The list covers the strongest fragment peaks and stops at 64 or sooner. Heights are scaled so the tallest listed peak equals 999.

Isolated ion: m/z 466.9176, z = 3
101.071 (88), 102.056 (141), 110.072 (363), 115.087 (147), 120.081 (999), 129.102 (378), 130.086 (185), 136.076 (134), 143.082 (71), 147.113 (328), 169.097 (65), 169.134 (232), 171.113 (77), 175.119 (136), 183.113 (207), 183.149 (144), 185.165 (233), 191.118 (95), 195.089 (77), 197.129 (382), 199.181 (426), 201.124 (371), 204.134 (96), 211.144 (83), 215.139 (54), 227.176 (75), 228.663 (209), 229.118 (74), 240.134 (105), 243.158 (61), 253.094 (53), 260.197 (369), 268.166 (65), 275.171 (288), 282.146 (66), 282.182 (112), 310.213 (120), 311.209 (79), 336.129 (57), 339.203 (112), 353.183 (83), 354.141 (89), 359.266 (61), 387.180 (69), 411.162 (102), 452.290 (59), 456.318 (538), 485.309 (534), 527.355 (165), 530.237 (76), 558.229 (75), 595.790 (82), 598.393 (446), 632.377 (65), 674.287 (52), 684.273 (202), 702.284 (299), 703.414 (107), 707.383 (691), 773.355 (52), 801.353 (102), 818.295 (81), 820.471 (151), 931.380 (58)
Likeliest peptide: TDHGFSGVAAPVLK, probability 99%
Calculated mass: 1397.7303 Da | Error: +0.5 ppm | Backbone bonds with an ion: 10 of 13 | Precursor neutral mass: 1397.731 Da
Peak annotations: y1 (147.113) | y2 (260.197) | y3 (359.266) | y4 (456.318) | y4++ (228.663) | y5 (527.355) | y6 (598.393) | b3 (354.141) | b4 (411.162) | b5 (558.229) | b7 (702.284) | b8 (801.353) | y1-H2O (129.102) | y1-NH3 (130.086) | b3-H2O (336.129) | b7-H2O (684.273) | a5 (530.237) | a7 (674.287) | a8 (773.355) | AAP internal (240.134) | APV internal (268.166) | PVL internal (310.213) | VAAP internal (339.203) | immonium H (110.072) | immonium F (120.081)

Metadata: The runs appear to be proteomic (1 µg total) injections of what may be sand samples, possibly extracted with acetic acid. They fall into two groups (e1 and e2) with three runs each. Cleaved with trypsin. MS/MS fragmentation: HCD.